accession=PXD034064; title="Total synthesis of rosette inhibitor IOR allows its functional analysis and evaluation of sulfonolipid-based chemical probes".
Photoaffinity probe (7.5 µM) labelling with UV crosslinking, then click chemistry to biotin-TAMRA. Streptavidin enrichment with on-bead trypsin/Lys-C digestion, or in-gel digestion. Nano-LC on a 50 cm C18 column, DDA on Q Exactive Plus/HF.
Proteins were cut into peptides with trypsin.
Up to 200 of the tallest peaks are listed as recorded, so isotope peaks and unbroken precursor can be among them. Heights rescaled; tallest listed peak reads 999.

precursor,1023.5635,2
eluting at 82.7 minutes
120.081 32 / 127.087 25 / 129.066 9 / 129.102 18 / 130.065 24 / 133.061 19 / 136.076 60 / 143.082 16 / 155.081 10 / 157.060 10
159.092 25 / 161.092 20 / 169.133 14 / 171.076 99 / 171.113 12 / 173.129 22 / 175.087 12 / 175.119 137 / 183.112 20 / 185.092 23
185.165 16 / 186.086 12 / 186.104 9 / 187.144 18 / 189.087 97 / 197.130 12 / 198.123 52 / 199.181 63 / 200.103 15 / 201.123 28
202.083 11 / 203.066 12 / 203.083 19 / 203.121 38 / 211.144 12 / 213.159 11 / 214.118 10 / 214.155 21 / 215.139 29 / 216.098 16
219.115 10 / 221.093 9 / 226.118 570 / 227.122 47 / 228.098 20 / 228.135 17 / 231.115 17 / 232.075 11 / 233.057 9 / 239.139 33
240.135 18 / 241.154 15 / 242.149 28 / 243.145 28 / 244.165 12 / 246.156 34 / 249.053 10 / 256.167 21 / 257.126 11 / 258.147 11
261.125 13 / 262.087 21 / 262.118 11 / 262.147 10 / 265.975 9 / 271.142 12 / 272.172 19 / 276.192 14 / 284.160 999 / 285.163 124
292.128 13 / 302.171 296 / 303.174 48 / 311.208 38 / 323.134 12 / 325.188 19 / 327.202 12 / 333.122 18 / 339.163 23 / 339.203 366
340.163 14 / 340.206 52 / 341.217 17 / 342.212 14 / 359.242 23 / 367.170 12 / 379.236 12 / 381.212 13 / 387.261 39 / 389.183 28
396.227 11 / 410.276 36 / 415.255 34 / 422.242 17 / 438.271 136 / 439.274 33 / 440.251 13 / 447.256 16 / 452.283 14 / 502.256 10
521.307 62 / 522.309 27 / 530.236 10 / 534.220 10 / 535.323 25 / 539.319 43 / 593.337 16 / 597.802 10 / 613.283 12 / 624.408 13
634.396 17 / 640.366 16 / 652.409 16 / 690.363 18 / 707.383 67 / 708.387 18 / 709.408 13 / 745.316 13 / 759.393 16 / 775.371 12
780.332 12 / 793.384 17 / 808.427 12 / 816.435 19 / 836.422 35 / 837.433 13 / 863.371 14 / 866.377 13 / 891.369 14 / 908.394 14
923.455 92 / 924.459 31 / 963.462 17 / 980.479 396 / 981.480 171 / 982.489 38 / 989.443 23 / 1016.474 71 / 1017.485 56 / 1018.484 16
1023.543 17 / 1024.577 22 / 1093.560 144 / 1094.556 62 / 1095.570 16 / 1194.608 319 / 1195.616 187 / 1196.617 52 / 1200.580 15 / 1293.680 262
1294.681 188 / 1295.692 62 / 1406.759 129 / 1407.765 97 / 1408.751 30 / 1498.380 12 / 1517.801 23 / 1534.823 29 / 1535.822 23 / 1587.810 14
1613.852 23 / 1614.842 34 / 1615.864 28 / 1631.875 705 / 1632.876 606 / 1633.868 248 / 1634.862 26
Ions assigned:
175.119 y1
246.156 y2
359.242 y3
593.337 y5
707.383 y6
836.422 y7
923.455 y8
980.479 y9
1093.560 y10
1194.608 y11
597.802 y11++
1293.680 y12
1406.759 y13
1534.823 y14
1631.875 y15
816.435 y15++
189.087 b2
302.171 b3
415.255 b4
640.366 b6
342.212 y3-NH3
690.363 y6-NH3
1517.801 y14-NH3
1613.852 y15-H2O
1614.842 y15-NH3
171.076 b2-H2O
284.160 b3-H2O
161.092 a2
387.261 a4
171.113 internal LG
173.129 internal VT-CO
183.112 internal VT-H2O
185.165 internal IV-CO
186.086 internal NA
187.144 internal TL-CO
197.130 internal TL-H2O
198.123 internal PQ-CO
201.123 internal VT
211.144 internal IP
213.159 internal IV
214.155 internal QI-CO
215.139 internal TL
226.118 internal PQ
240.135 internal LGS-H2O
242.149 internal QI
258.147 internal LGS
339.203 internal IPQ
341.217 internal QIV
438.271 internal PQIV
452.283 internal LIPQ
539.319 internal PQIVT
136.076 Y immonium
227.122 internal PQ iso1
285.163 b3-H2O iso1
303.174 b3 iso1
340.206 internal IPQ iso1
439.274 internal PQIV iso1
708.387 y6 iso1
924.459 y8 iso1
981.480 y9 iso1
982.489 y9 iso2
1094.556 y10 iso1
1195.616 y11 iso1
1196.617 y11 iso2
1294.681 y12 iso1
1295.692 y12 iso2
1407.765 y13 iso1
1535.822 y14 iso1
1632.876 y15 iso1
1633.868 y15 iso2
1634.862 y15 iso3
Putative peptide: STLIPQIVTLGSENAYLAR
Reliability: firm
Precursor error: -1.6 ppm; Matched intensity: 81%; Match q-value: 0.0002; Protein match: Uncharacterized protein (PTSG_06936, F2UF84); Location: 475-493; Taxon: Salpingoeca rosetta; Observed mass: 2045.112 Da; Stretches of unproven order: S1-T2, A15-Y16